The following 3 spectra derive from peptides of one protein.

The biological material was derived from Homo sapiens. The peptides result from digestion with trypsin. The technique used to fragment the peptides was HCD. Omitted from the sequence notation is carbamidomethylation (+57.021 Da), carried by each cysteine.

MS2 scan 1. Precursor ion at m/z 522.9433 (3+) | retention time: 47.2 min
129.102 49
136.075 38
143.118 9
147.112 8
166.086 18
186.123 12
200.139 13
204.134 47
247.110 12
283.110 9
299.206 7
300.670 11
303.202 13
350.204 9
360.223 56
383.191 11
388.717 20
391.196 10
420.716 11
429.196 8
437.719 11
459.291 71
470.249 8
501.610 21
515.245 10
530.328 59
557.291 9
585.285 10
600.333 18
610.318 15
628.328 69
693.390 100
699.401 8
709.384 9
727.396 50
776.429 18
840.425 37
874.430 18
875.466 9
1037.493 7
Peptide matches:
* AKEEGIVM[Oxidation]YAVGVGK - very strong
Assigned peaks:
y7 693.39
y5 459.29
b6 628.33
y6 530.33
y4 360.22
b7 727.40
y1-H2O 129.10
y2 204.13
imm(Y) 136.08
y8 840.43
precursor-CH4SO³⁺ 501.61
y8-CH4SO²⁺ 388.72
a6 600.33
y8-CH4SO 776.43
b8 874.43
b6-H2O 610.32
b2 200.14
y3 303.20
internal VM[Oxidation] 247.11
y2-H2O 186.12
b8²⁺ 437.72
y8²⁺ 420.72
internal YAVG 391.20
b5 515.25
b7-H2O 709.38
internal EEGI 429.20
y1 147.11
a7 699.40
y9²⁺ 470.25
b9 1037.49

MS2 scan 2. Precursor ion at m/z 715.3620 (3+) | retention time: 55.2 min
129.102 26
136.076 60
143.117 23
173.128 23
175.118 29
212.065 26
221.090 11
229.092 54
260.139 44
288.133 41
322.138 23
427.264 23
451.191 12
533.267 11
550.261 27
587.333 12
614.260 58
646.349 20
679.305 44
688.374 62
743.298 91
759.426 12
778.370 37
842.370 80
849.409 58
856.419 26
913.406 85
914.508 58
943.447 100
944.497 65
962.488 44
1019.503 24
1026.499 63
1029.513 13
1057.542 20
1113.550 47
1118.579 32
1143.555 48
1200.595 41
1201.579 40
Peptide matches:
* YGTAAEVKQAVLAVEYM[Oxidation]ER - very strong
Assigned peaks:
y5 743.30
y7 913.41
y6 842.37
y8 1026.50
imm(Y) 136.08
y7-CH4SO 849.41
y4 614.26
y5-CH4SO 679.31
y17²⁺ 962.49
y6-CH4SO 778.37
b11 1118.58
y1 175.12
y4-CH4SO 550.26
b10 1019.50
b3 322.14
internal VKQA 427.26
y3 451.19
b2 221.09

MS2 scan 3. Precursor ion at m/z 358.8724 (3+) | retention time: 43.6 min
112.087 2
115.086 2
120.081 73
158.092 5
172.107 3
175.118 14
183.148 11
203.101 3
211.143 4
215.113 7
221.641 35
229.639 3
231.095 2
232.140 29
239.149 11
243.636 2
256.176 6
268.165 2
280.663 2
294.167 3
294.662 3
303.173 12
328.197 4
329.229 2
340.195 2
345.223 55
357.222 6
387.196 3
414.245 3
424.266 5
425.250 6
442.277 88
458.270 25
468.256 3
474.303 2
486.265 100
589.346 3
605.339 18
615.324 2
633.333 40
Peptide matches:
* VRTEFPLGR - very strong
Assigned peaks:
b4 486.27
y4 442.28
b2-NH3²⁺ 120.08
y3 345.22
b5 633.33
y4²⁺ 221.64
y2 232.14
a4 458.27
a5 605.34
y1 175.12
b2-NH3 239.15
internal PL-CO 183.15
y2-NH3 215.11
b2 256.18
b3 357.22
y4-NH3 425.25
y4-H2O 424.27
y1-NH3 158.09
internal PL 211.14
y3-NH3 328.20
y5 589.35
internal RTE 387.20
b4-H2O 468.26
internal TE-CO 203.10
a3 329.23
b4²⁺ 243.64
internal TE 231.10
imm(R-NH3) 112.09
b3-NH3 340.20
b5-H2O 615.32
internal PLG 268.17

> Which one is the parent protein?
Matrilin-4 (MATN4, O95460).

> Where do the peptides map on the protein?
VRTEFPLGR (434-442), YGTAAEVKQAVLAVEYMER (443-461), AKEEGIVMYAVGVGK (513-527).

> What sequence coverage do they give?
The peptides cover 43 of the 622 residues, i.e. 7%.